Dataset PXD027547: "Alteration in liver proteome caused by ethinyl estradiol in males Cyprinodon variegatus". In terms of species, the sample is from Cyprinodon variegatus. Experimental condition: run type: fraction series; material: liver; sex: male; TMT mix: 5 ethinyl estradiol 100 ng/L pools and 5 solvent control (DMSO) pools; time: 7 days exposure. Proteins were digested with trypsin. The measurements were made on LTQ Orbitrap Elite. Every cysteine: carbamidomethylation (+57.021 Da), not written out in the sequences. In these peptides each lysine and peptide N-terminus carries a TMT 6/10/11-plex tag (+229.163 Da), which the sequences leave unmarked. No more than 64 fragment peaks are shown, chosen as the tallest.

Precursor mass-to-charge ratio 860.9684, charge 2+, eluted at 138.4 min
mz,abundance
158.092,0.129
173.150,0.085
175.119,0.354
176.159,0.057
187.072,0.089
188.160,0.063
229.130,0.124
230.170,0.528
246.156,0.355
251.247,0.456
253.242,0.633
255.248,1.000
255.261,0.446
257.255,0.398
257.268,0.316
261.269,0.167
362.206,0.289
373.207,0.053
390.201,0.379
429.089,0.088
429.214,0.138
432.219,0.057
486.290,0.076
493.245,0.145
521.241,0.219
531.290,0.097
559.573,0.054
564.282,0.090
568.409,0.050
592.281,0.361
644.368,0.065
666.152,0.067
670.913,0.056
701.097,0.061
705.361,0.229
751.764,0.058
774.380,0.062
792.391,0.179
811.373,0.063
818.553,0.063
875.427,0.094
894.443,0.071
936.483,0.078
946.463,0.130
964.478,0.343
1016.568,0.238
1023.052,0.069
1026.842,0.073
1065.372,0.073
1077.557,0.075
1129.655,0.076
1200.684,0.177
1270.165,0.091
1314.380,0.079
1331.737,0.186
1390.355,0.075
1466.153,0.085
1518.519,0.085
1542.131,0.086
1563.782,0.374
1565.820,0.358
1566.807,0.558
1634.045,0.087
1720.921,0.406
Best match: CMALSTAILVGEAR
How sure: 0.99
Not ruled out: none found
Theoretical neutral mass: 1719.9215 Da
Bond coverage: 11 of 13
Protein's organism: Cyprinodon variegatus
Observed mass: 1719.922 Da
Peak labels: 158.092 is y1-17; 175.119 is y1; 229.130 is y2-17; 230.170 is cleaved tag; 246.156 is y2; 362.206 is a1; 373.207 is int ALST; 390.201 is b1; 432.219 is y4; 493.245 is a2; 521.241 is b2; 531.290 is y5; 564.282 is a3; 592.281 is b3; 644.368 is y6; 705.361 is b4; 774.380 is b5-18; 792.391 is b5; 875.427 is b6-18; 936.483 is a7; 946.463 is b7-18; 964.478 is b7; 1016.568 is y10; 1077.557 is b8; 1129.655 is y11; 1200.684 is y12; 1331.737 is y13; 1720.921 is prec